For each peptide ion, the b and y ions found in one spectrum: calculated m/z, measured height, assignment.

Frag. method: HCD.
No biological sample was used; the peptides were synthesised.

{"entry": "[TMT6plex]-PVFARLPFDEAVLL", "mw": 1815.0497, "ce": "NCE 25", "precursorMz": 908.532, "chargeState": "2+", "ions": [[245.186, 7, "y2"], [426.291, 3, "b2"], [544.334, 1, "y5"], [573.360, 1, "b3"], [636.869, 41, "b9++"], [644.397, 1, "b4"], [701.390, 9, "b10++"], [736.909, 21, "b11++"], [786.443, 98, "b12++"], [800.498, 1, "b5"], [842.985, 100, "b13++"], [903.482, 3, "y8"], [913.582, 5, "b6"], [1243.704, 1, "y11"], [1272.730, 1, "b9"], [1390.773, 2, "y12"], [1472.810, 2, "b11"], [1571.878, 3, "b12"]]}

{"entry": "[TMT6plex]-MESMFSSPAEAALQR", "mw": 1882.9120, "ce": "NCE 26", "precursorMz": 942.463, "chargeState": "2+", "ions": [[175.119, 74, "y1"], [303.178, 15, "y2"], [361.211, 59, "b1"], [416.262, 11, "y3"], [487.299, 10, "y4"], [490.253, 99, "b2"], [558.336, 95, "y5"], [577.285, 43, "b3"], [708.326, 91, "b4"], [1176.601, 82, "y11"], [1197.548, 24, "b9"], [1307.641, 34, "y12"], [1326.591, 62, "b10"], [1394.673, 100, "y13"], [1397.628, 15, "b11"], [1468.665, 24, "b12"], [1523.716, 56, "y14"], [1709.808, 32, "b14"]]}

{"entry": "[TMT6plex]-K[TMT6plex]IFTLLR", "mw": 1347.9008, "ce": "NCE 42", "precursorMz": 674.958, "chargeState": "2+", "ions": [[175.119, 100, "y1"], [288.203, 7, "y2"], [401.287, 5, "y3"], [474.818, 33, "b4++"], [502.335, 2, "y4"], [531.360, 11, "b5++"], [587.428, 17, "b1"], [587.902, 4, "b6++"], [649.403, 4, "y5"], [700.512, 7, "b2"], [762.487, 5, "y6"], [847.581, 5, "b3"], [948.628, 9, "b4"], [1061.712, 4, "b5"]]}

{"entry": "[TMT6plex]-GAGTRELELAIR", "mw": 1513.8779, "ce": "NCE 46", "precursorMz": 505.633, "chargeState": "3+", "ions": [[175.119, 100, "y1"], [287.192, 15, "b1"], [288.203, 10, "y2"], [336.703, 11, "b5++"], [358.229, 25, "b2"], [359.240, 21, "y3"], [401.224, 13, "b6++"], [415.250, 33, "b3"], [457.766, 10, "b7++"], [472.324, 30, "y4"], [516.298, 17, "b4"], [522.288, 63, "b8++"], [578.830, 16, "b9++"], [579.336, 13, "y10++"], [601.367, 28, "y5"], [614.348, 4, "b10++"], [614.854, 5, "y11++"], [714.451, 20, "y6"], [843.493, 16, "y7"], [1043.568, 11, "b8"], [1156.652, 4, "b9"], [1157.664, 2, "y10"]]}

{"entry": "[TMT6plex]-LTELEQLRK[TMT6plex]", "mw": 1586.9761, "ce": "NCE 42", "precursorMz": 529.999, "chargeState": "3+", "ions": [[266.692, 3, "y2++"], [323.234, 6, "y3++"], [343.254, 29, "b1"], [376.276, 100, "y1"], [387.263, 32, "y4++"], [444.302, 20, "b2"], [451.785, 2, "y5++"], [508.327, 21, "y6++"], [532.377, 2, "y2"], [572.848, 5, "y7++"], [573.345, 70, "b3"], [606.861, 7, "b8++"], [623.372, 22, "y8++"], [686.429, 30, "b4"], [773.519, 2, "y4"], [815.471, 20, "b5"], [902.562, 3, "y5"], [943.530, 8, "b6"], [1015.646, 2, "y6"], [1056.614, 3, "b7"], [1144.689, 1, "y7"], [1245.736, 3, "y8"]]}